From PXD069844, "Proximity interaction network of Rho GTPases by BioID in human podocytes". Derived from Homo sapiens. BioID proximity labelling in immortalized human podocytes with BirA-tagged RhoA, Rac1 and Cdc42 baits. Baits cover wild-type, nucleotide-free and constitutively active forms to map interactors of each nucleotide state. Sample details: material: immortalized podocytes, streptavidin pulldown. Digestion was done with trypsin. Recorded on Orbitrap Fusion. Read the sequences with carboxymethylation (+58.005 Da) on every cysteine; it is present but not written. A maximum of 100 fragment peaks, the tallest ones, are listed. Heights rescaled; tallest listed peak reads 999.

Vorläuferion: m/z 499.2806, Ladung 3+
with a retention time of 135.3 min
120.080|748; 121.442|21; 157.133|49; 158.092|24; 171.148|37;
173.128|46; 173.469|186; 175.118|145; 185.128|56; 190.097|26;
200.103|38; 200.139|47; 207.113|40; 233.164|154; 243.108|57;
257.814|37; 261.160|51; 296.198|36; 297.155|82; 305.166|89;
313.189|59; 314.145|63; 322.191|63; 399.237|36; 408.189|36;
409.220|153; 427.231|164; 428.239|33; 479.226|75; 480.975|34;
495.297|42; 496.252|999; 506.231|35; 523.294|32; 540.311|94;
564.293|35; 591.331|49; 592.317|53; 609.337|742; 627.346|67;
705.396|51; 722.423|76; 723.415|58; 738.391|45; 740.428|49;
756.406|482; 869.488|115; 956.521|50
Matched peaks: 175.118: y(1), 322.191: y(2), 409.220: y(3), 496.252: y(4), 609.337: y(5), 756.406: y(6), 869.488: y(7), 956.521: y(8), 185.128: b(2), 313.189: b(3), 427.231: b(4), 540.311: b(5), 627.346: b(6), 740.428: b(7), 158.092: y(1)-NH3, 479.226: y(4)-NH3, 591.331: y(5)-H2O, 738.391: y(6)-H2O, 523.294: b(5)-NH3, 722.423: b(7)-H2O, 723.415: b(7)-NH3, 157.133: a(2), 399.237: a(4), 200.103: internal AQ, 233.164: internal IF-CO, 243.108: internal QN, 261.160: internal IF, 314.145: internal AQN, 120.080: F immonium
Proposed peptide: IAQNLSIFLSSFR
Reliability: confident, 99%
Mods: none; Calculated monoisotopic mass: 1494.8195 Da; Explained intensity: 83%; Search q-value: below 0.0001; Measured neutral mass: 1494.820 Da